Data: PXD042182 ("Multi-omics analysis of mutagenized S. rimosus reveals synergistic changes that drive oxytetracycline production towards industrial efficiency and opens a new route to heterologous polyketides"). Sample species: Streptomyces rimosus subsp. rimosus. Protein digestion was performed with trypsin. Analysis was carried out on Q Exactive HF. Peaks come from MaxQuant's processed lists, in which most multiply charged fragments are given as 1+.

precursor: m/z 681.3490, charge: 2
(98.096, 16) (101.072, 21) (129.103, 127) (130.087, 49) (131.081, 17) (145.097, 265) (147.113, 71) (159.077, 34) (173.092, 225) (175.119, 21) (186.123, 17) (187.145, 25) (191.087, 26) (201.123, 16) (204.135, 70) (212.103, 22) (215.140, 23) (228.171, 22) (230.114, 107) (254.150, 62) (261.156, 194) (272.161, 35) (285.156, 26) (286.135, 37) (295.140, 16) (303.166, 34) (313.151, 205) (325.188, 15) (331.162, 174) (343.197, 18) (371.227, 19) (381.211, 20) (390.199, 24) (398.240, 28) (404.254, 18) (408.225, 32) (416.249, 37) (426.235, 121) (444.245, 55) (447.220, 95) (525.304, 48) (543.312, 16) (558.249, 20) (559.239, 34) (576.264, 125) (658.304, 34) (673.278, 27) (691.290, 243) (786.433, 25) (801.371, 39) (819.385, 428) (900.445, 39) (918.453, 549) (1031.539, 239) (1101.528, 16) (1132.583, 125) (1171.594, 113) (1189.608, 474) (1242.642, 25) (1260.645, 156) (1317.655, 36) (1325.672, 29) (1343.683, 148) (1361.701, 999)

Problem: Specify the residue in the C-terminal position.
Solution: K, lysine.

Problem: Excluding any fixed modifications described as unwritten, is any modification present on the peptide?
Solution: None to report.

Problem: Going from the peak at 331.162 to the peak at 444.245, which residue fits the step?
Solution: Taking the difference yields 113.083, in agreement with leucine or isoleucine (L/I), residue mass 113.084.

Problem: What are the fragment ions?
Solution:
- y1, 147.113
- y2, 204.135
- y3, 261.156
- y4, 390.199
- y5, 447.220
- y6, 576.264
- y7, 691.290
- y8, 819.385
- y9, 918.453
- y10, 1031.539
- y11, 1132.583
- y12, 1189.608
- y13, 1260.645
- b2, 173.092
- b3, 230.114
- b4, 331.162
- b5, 444.245
- b6, 543.312
- b8, 786.433
- y1-H2O, 129.103
- y1-NH3, 130.087
- y2-H2O, 186.123
- y6-H2O, 558.249
- y6-NH3, 559.239
- y7-H2O, 673.278
- y8-H2O, 801.371
- y9-H2O, 900.445
- y12-H2O, 1171.594
- y13-H2O, 1242.642
- b3-H2O, 212.103
- b4-H2O, 313.151
- b5-H2O, 426.235
- b6-H2O, 525.304
- a2, 145.097
- a4, 303.166
- a5, 416.249
- prec, 1361.701
- int(GT-CO), 131.081
- int(GT), 159.077
- int(TI-CO), 187.145
- int(TI), 215.140
- int(VK), 228.171
- int(GTI-H2O), 254.150
- int(GTI), 272.161
- int(VKD), 343.197
- int(GTIV), 371.227

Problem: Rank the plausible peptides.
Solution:
1. TAGTIVKDEGEGGK, 0.99